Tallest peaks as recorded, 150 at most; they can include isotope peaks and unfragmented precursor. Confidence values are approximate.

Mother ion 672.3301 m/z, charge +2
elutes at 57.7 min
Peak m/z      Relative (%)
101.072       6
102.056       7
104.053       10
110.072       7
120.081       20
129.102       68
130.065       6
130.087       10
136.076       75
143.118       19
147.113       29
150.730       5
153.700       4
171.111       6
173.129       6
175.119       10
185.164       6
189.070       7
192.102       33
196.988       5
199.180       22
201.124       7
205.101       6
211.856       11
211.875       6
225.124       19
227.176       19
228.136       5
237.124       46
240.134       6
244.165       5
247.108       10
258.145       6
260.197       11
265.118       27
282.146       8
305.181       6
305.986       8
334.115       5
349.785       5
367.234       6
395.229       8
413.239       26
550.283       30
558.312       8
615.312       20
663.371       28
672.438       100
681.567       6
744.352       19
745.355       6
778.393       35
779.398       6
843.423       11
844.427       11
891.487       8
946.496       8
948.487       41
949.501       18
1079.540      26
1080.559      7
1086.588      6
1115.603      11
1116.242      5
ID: YTMGLDIGSTASK
Confidence in the match: near certain
Mods: none
Monoisotopic mass: 1342.6439 Da
Share of listed intensity explained: 49%
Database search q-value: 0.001
Organism: Clostridioides difficile
Observed mass: 1342.646 Da
Matched peaks: 136.076: immonium Y, 129.102: y1-H2O, 237.124: a2, 948.487: y10, 778.393: y8, 550.283: y6, 147.113: y1, 663.371: y7, 265.118: b2, 1079.540: y11, 143.118: internal GL-CO, 247.108: b2-H2O, 130.087: y1-NH3, 104.053: immonium M, 891.487: y9, 189.070: internal MG, 171.111: internal GL, 779.398: y8 iso1, 305.181: y3, 258.145: internal IGS, 240.134: internal IGS-H2O

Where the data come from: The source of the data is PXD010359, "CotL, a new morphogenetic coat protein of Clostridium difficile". The sample was obtained from Clostridioides difficile 630. The sample: strain: 630; material: spores; extract: total spore proteins, urea 8 M. The digesting enzyme was trypsin. The spectra come from Q Exactive HF, and fragmentation was by HCD.